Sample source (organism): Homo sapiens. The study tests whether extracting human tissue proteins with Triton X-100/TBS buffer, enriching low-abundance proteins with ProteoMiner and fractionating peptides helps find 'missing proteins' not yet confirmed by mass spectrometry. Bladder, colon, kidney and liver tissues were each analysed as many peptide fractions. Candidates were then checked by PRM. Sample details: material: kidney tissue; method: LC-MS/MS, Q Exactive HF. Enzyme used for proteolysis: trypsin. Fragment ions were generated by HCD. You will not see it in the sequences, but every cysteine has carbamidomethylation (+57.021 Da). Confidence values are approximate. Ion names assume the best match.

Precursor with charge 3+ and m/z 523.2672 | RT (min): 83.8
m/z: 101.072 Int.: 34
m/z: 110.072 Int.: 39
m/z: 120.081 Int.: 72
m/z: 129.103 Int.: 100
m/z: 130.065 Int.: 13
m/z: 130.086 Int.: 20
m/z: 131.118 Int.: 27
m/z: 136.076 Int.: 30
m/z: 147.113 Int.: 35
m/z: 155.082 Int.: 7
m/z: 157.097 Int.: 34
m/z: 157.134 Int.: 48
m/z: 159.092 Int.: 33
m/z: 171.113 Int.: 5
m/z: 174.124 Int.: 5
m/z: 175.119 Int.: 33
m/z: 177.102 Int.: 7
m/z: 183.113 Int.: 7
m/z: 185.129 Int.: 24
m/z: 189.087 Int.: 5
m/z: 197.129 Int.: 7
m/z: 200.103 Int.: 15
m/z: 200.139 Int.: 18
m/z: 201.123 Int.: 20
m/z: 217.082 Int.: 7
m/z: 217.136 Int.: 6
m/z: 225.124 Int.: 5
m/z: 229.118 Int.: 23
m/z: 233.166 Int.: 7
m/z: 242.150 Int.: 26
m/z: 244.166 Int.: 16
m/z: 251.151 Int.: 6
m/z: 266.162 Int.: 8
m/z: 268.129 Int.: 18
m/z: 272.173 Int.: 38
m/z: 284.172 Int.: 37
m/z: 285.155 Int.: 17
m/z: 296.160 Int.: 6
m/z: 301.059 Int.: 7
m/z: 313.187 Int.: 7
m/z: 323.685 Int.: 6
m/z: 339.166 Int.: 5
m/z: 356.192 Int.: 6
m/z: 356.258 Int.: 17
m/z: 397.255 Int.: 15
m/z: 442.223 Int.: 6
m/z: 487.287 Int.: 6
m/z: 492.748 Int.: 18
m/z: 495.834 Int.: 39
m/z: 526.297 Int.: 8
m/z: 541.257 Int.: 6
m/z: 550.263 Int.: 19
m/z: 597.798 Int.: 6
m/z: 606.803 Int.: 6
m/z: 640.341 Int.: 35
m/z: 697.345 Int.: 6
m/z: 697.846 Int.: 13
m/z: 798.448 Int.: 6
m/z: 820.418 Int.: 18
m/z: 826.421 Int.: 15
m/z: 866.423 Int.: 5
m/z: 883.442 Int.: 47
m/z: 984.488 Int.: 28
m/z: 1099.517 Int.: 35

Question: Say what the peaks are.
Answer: 147.113: y1 +K, 284.172: y2 +H, 397.255: y3 +L, 526.297: y4 +E, 640.341: y5 +N, 826.421: y6 +W, 883.442: y7 +G, 442.223: y7(2+), 984.488: y8 +T, 492.748: y8(2+), 1099.517: y9 +D, 550.263: y9(2+), 606.803: y10(2+) +L, 157.097: b1 +(+43.01)-L, 285.155: b2 +Q, 356.192: b3 +A, 130.086: y1-NH3, 266.162: y2-H2O, 866.423: y7-NH3, 541.257: y9-H2O(2+), 597.798: y10-H2O(2+), 697.345: y12-H2O(2+), 268.129: b2-NH3, 339.166: b3-NH3, 129.103: a1, 157.134: int. AL-CO, 185.129: int. AL, 189.087: int. DT-CO, 200.103: int. QA, 201.123: int. LD-CO, 217.082: int. DT, 229.118: int. LD, 251.151: int. LH, 313.187: int. QAL, 101.072: Q immonium, 110.072: H immonium, 159.092: W immonium

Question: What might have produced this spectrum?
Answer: (+43.01)-LQALDTGWNELHK (high, 99%)

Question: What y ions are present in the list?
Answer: y1, y2, y3, y4, y5, y6, y7, y8, y9 and y10.